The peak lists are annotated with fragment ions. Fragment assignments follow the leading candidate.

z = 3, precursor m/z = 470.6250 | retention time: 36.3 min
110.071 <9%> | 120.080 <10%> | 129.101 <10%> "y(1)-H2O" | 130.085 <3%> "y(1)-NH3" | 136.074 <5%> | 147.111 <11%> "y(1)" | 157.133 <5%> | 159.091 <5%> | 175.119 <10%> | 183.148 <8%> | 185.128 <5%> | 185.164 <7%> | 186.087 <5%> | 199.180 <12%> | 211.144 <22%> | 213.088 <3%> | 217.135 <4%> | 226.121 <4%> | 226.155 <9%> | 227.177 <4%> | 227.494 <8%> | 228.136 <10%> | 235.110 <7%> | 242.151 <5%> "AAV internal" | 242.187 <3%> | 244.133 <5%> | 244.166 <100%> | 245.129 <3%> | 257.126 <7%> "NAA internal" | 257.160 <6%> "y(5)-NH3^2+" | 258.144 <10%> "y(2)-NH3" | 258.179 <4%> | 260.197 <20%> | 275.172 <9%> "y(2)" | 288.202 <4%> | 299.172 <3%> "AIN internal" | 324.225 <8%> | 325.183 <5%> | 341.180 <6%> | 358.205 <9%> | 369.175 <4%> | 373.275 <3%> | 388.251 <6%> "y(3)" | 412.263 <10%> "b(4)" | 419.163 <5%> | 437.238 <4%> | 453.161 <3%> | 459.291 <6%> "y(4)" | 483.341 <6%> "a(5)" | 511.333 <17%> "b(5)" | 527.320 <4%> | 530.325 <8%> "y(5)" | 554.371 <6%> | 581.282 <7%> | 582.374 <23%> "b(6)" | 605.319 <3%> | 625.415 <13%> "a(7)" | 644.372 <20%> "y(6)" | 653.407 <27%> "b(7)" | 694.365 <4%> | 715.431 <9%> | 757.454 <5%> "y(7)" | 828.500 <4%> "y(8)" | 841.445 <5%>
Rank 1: RLAAVAAINAAIQK (prob. 0.99)
Elemental formula: C62H112N20O17
Calculated mass: 1408.8514 Da
Error: +1.2 ppm
Share of listed intensity explained: 35%
Bond coverage: 10 of 13
Protein match: Ras GTPase-activating-like protein IQGAP1 (IQGAP1, A0A3Q1MIB0)
Protein positions: 388-401
Residues the ladder does not order: R1-A4

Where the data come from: organism=Bos taurus. Sample details: strain: Holstein; material: rumen epithelium. The digestion used trypsin. The mass spectrometer used was Q Exactive HF, with HCD as the fragmentation method.